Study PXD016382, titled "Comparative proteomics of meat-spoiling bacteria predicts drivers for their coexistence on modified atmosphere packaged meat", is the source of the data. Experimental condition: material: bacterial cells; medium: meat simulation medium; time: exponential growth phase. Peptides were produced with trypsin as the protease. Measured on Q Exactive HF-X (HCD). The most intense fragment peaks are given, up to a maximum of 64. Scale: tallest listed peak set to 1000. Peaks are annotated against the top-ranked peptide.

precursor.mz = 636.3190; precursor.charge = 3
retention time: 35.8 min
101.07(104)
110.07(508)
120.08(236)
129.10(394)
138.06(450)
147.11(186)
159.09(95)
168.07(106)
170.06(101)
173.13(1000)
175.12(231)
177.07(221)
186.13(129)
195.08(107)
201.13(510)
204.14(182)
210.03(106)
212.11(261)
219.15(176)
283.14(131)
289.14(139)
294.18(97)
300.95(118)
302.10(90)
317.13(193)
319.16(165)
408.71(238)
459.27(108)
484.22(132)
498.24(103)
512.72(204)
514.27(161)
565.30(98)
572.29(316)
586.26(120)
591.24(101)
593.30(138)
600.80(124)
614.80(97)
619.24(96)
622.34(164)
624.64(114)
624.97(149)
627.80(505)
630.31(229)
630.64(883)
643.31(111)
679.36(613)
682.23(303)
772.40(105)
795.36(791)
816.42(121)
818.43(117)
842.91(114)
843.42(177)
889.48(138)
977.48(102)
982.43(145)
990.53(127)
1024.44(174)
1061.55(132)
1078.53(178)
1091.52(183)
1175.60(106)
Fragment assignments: 175.12 y1, 459.27 y4, 622.34 y5, 679.36 y6, 816.42 y7, 408.71 y7++, 593.30 y15+++, 514.27 b4, 977.48 b8, 1091.52 b9, 614.80 b10++, 643.31 b11++, 630.31 p-H2O+++, 630.64 p-NH3+++, 101.07 Imm-Q, 110.07 Imm-H, 120.08 Imm-F
Sequence: ERLDFTSQNHGYAVNR
ID confidence: 90%
Alternatives: n/a
PTMs: none; Chemical formula: C81H123N27O27; Measured neutral mass: 1905.935 Da; Order taken from the database: R2-D4, F5-Q8, A13-N15